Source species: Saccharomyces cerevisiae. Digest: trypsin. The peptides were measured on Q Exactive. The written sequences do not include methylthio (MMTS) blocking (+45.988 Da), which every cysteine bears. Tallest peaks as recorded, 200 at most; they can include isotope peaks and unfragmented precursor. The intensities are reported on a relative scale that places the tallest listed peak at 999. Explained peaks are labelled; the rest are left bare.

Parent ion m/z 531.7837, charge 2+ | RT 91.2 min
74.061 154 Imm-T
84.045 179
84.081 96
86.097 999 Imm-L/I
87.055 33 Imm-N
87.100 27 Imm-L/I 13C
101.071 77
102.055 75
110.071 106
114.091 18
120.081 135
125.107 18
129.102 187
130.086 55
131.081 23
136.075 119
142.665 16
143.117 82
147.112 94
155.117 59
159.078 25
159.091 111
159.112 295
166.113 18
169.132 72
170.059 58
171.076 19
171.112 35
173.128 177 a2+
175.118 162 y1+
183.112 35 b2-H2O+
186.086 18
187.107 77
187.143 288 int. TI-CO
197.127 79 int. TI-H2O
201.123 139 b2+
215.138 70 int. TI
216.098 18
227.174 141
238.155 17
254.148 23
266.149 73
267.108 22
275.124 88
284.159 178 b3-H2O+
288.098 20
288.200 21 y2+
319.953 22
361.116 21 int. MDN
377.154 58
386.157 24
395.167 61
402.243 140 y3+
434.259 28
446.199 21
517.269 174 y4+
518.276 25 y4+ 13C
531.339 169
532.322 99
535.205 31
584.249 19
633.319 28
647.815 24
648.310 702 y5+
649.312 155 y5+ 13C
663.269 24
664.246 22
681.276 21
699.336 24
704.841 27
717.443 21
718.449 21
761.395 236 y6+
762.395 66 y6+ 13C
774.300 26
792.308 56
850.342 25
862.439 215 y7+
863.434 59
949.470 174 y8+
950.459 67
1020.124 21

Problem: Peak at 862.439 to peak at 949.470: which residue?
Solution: Spacing 87.031 -> serine (S), residue mass 87.032.

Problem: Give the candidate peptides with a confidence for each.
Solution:
1. LSTIMDNIR - high

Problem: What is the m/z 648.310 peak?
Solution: The peak at m/z 648.310 is assigned to y5+, which represents the last 5 residues (MDNIR), charge 1+.